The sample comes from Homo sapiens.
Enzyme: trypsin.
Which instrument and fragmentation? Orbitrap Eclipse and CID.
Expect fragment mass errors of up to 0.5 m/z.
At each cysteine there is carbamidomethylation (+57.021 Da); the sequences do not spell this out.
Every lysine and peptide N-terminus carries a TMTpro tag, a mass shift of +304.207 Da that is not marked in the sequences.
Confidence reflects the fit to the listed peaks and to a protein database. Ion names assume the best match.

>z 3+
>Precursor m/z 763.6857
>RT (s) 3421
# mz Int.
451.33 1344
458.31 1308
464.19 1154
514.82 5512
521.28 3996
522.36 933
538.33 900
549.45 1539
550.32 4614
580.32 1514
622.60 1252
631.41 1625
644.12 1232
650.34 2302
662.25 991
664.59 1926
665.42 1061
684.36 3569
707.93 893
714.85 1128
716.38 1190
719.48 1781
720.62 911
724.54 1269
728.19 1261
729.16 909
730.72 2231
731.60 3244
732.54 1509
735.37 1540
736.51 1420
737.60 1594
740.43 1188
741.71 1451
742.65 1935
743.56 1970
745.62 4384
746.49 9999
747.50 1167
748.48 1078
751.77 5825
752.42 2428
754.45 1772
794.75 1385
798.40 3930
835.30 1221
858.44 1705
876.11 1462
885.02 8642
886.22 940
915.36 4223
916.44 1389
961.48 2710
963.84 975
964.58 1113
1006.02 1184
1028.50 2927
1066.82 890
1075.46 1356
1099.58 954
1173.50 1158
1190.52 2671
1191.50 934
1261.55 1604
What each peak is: 464.19 = y4; 514.82 = b7++; 521.28 = y5; 522.36 = y5 isotope; 538.33 = y9++; 550.32 = b8++; 580.32 = b3; 631.41 = y11++; 684.36 = y6; 716.38 = y13++; 746.49 = b11++; 798.40 = y7; 858.44 = b5; 885.02 = b13++; 915.36 = b6; 916.44 = b6 isotope; 961.48 = y8; 964.58 = y17++; 1028.50 = b7; 1075.46 = y9; 1099.58 = b8; 1173.50 = y10-NH3; 1190.52 = y10; 1191.50 = y10 isotope; 1261.55 = y11
Likeliest peptide: GSMYDGLADNYNYGTTSR
P(correct): 0.99
Mods: only the fixed ones
Molecular formula: C91[13C]7H146N24[15N]2O35S
Cleavages seen: 12 of 17
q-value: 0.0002
Source protein: Plakophilin-1 (PKP1, Q13835)
Location: 68-85
Order taken from the database: S2-M3, Y4-D5, T15-R18